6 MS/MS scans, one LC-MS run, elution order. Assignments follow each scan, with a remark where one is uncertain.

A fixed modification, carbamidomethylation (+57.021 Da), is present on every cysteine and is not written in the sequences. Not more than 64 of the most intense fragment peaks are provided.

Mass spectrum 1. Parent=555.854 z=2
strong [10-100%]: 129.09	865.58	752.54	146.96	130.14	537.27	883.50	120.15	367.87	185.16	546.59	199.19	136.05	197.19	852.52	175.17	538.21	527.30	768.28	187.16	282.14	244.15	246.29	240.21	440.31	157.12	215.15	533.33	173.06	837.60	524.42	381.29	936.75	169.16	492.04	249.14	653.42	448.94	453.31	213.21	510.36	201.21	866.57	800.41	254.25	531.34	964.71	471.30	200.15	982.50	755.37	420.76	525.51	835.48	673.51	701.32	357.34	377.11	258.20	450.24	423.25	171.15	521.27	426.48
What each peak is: 146.96 y1, 246.29 y2, 653.42 b7, 752.54 b8, 865.58 b9, 964.71 b10, 129.09 y1-H2O, 197.19 b2-NH3, 254.25 b3-NH3, 440.31 y4-H2O or y9-H2O++, 546.59 prec-H2O++, 866.57 b9 isotope
Proposed sequence: GRGPIATVLVK (confidence 95%)
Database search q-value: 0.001; Protein: Translation initiation factor IF-2 (infB, P57458); Order not fixed by the main ion series: G1-T7

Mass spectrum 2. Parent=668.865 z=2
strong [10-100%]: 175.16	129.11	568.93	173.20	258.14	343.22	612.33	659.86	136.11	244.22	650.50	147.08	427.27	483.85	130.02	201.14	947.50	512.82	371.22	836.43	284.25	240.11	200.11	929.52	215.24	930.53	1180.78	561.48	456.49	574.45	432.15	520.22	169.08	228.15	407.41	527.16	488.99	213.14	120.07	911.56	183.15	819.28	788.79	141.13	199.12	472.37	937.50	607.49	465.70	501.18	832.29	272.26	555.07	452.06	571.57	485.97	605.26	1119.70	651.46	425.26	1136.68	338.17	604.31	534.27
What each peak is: no ion series assigned
Proposed sequence: none found

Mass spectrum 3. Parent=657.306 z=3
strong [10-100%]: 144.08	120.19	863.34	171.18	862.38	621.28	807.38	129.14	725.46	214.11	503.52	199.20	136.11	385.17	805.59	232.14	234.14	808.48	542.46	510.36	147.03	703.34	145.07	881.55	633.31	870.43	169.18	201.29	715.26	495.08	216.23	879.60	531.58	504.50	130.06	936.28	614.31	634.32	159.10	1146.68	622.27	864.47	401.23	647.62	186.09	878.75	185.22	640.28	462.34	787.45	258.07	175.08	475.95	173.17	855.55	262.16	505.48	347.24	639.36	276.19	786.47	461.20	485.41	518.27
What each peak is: 147.03 y1, 276.19 y2, 633.31 y5, 542.46 y9++, 703.34 y12++, 805.59 y14++, 878.75 y15++, 936.28 y16++, 214.11 b2, 129.14 y1-H2O, 258.07 y2-H2O, 401.23 b4-NH3, 186.09 a2, 120.19 imm(F), 136.11 imm(Y)
Proposed sequence: VNFGFGYTHNSINNEEK (confidence 98%)
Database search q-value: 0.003; Protein: Outer membrane protein assembly factor BamA (bamA, P57331); Order not fixed by the main ion series: G4-F5, G6-T8, H9-I12, N13-E15

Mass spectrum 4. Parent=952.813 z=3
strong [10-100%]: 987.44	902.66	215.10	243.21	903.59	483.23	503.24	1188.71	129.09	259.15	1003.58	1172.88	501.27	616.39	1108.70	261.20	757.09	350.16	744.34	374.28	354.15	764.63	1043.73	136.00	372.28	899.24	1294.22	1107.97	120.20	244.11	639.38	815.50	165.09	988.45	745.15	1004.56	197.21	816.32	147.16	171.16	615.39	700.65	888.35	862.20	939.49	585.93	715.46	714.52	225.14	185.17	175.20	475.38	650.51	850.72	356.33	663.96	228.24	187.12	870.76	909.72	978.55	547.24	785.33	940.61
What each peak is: no ion series assigned
Proposed sequence: unassigned

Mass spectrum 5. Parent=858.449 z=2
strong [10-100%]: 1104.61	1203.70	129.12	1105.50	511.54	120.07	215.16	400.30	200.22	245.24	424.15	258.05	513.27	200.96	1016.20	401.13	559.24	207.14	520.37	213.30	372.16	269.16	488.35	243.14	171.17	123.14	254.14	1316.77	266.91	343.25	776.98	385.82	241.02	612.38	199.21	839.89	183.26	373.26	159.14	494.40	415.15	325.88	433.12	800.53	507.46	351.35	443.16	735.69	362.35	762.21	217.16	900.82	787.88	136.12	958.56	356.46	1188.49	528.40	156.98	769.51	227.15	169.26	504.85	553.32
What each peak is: no ion series assigned
Proposed sequence: none found

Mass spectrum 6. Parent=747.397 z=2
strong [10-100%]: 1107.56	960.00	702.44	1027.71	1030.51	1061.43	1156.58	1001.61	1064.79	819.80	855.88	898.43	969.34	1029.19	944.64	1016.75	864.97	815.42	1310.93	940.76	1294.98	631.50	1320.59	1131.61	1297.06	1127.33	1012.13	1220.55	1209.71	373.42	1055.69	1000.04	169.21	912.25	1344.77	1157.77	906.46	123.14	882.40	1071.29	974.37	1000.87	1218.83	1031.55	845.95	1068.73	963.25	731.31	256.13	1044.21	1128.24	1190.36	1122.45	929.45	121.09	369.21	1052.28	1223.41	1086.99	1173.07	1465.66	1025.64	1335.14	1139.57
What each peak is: no ion series assigned
Proposed sequence: no reliable match

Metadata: Organism(s): Buchnera aphidicola str. APS (Acyrthosiphon pisum). Tests a procedure to isolate flagellum basal body complexes from the membrane of the aphid endosymbiont Buchnera aphidicola. Samples were taken at five successive purification steps (lysate, pH 10, first spin, third spin, final pellet) and analysed by proteomics to follow the enrichment of flagellum-related proteins. Conditions of this sample: strain: APS (symbiont of Acyrthosiphon pisum); material: Buchnera cells isolated from pea aphids; host: Acyrthosiphon pisum line LSR1, 4th instar. Proteins were proteolysed with trypsin. The data come from Orbitrap Fusion. Fragment tolerance: 0.5 m/z.